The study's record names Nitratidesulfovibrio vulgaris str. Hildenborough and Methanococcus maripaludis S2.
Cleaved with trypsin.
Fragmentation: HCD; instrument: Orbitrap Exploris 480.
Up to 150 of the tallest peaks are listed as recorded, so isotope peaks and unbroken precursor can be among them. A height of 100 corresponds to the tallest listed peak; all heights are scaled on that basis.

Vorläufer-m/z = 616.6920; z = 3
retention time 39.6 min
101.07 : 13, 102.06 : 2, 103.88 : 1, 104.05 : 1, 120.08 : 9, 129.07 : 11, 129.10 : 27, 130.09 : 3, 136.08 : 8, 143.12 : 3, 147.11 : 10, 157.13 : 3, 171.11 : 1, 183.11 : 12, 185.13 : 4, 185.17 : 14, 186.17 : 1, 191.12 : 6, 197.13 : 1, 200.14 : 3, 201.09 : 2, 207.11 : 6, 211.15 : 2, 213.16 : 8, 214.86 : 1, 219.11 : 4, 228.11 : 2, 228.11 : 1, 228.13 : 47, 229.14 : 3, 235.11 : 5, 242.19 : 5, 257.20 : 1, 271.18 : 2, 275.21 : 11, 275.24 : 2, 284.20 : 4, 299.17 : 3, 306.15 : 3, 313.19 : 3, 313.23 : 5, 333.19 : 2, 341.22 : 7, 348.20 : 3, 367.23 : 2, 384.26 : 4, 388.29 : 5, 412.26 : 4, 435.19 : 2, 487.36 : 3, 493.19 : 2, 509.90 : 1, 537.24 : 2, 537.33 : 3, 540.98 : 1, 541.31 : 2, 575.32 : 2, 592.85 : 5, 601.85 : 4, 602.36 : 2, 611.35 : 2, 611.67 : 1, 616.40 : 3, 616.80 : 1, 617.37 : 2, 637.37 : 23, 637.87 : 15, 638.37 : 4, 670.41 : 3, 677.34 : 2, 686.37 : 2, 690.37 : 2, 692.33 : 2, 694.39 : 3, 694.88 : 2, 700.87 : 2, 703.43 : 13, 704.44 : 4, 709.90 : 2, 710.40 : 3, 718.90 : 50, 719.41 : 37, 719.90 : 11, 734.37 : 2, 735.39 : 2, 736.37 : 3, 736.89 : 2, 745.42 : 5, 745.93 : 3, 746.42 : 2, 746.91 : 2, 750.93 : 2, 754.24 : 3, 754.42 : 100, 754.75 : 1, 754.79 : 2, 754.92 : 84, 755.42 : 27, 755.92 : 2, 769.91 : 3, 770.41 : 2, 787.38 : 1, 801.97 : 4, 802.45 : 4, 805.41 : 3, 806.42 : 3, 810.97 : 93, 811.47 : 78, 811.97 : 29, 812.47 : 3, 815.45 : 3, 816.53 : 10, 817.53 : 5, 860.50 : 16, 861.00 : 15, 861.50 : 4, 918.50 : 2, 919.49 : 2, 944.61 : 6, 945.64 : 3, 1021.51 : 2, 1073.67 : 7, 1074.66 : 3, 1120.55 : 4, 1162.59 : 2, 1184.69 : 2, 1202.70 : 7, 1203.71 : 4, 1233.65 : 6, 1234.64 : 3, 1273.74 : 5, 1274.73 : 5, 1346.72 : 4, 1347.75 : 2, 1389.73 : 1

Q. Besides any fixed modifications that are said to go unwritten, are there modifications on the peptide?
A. No, none.

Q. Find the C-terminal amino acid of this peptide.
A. Lysine (K)

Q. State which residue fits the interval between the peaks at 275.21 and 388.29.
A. The residue matching the gap of 113.08 is leucine or isoleucine (L/I), residue mass 113.08.

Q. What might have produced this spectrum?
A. GAVLAYAEEKISEVLKK
Probability correct: 99%

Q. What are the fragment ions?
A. 147.11 = y(1); 275.21 = y(2); 388.29 = y(3); 487.36 = y(4); 703.43 = y(6); 816.53 = y(7); 944.61 = y(8); 1073.67 = y(9); 537.33 = y(9)²⁺; 1202.70 = y(10); 601.85 = y(10)²⁺; 1273.74 = y(11); 637.37 = y(11)²⁺; 718.90 = y(12)²⁺; 754.42 = y(13)²⁺; 810.97 = y(14)²⁺; 540.98 = y(14)³⁺; 860.50 = y(15)²⁺; 129.07 = b(2); 228.13 = b(3); 341.22 = b(4); 412.26 = b(5); 575.32 = b(6); 129.10 = y(1)-H2O; 130.09 = y(1)-NH3; 257.20 = y(2)-H2O; 1184.69 = y(10)-H2O; 592.85 = y(10)-H2O²⁺; 709.90 = y(12)-H2O²⁺; 745.42 = y(13)-H2O²⁺; 801.97 = y(14)-H2O²⁺; 802.45 = y(14)-NH3²⁺; 101.07 = a(2); 200.14 = a(3); 313.23 = a(4); 384.26 = a(5); 143.12 = internal-AV-CO; 157.13 = internal-LA-CO; 171.11 = internal-AV; 185.13 = internal-LA; 185.17 = internal-VL-CO; 201.09 = internal-AE; 207.11 = internal-AY-CO; 213.16 = internal-VL; 235.11 = internal-AY; 242.19 = internal-KI; 284.20 = internal-AVL; 306.15 = internal-AYA; 493.19 = internal-YAEE; 102.06 = Imm-E; 136.08 = Imm-Y; 186.17 = internal-VL-CO+i; 229.14 = b(3)+i; 541.31 = y(14)³⁺+i; 602.36 = y(10)²⁺+i; 637.87 = y(11)²⁺+i; 638.37 = y(11)²⁺+2i; 704.44 = y(6)+i; 710.40 = y(12)-H2O²⁺+i; 719.41 = y(12)²⁺+i; 719.90 = y(12)²⁺+2i; 754.92 = y(13)²⁺+i; 755.42 = y(13)²⁺+2i; 755.92 = y(13)²⁺+3i; 811.47 = y(14)²⁺+i; 811.97 = y(14)²⁺+2i; 812.47 = y(14)²⁺+3i; 817.53 = y(7)+i; 861.00 = y(15)²⁺+i; 861.50 = y(15)²⁺+2i; 1203.71 = y(10)+i